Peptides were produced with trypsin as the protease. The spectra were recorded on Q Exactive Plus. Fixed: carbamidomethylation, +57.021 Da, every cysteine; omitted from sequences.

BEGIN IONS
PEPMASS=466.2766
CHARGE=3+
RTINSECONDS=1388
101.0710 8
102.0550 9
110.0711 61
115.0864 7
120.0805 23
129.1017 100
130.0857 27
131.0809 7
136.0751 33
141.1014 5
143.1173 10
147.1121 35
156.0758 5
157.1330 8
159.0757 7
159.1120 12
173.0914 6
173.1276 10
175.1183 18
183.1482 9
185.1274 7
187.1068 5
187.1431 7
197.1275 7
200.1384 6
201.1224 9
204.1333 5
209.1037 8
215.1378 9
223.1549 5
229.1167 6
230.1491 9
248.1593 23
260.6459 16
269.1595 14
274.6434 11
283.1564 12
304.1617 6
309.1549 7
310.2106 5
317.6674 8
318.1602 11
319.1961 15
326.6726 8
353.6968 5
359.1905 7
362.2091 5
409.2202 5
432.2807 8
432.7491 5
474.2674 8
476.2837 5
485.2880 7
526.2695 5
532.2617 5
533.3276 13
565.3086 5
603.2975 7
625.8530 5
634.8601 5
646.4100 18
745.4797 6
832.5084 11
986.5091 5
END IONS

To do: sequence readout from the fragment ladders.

The precursor at m/z 466.2766 with charge 3+ has a neutral mass of 1395.808 Da.

y ions, from the C-terminus, starting at water plus a proton (19.018):
y1 147.1121: +128.0943 = K
y2 248.1593: +101.0472 = T
y3 319.1961: +71.0368 = A
y4 432.2807: +113.0846 = L/I
y5 533.3276: +101.0469 = T
y6 646.4100: +113.0824 = L/I
y7 745.4797: +99.0697 = V
y8 832.5084: +87.0287 = S
Step from the last y ion to MH+: 564.31 = residues left unassigned

So far the sequence reads [564.31 Da]SVLTLATK, with masses in place of the unread parts. Read L as L or I.

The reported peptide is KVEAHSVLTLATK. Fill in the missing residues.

564.31 Da is KVEAH, whose residues add up to 564.302.
Peptide mass: 1395.809 Da (calculated).

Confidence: 99%
What each peak is: immonium E (102.0550), immonium H (110.0711), y1-18 (129.1017), y1-17 (130.0857), y1 (147.1121), internal LA-28 (157.1330), internal SV-28 (159.1120), internal AT (173.0914), internal LA (185.1274), internal SV (187.1068), internal LT-28 (187.1431), internal LT-18 (197.1275), internal VE-28 (201.1224), internal AH (209.1037), internal LT (215.1378), internal VE (229.1167), y2-18 (230.1491), y2 (248.1593), b5-17^2 (274.6434), b5^2 (283.1564), b6-18^2 (317.6674), b6-17^2 (318.1602), y3 (319.1961), b6^2 (326.6726), y4 (432.2807), b8^2 (432.7491), b9-18^2 (474.2674), y9-18^2 (476.2837), y9^2 (485.2880), y5 (533.3276), b5 (565.3086), b12^2 (625.8530), y12^2 (634.8601), y6 (646.4100), y7 (745.4797), y8 (832.5084)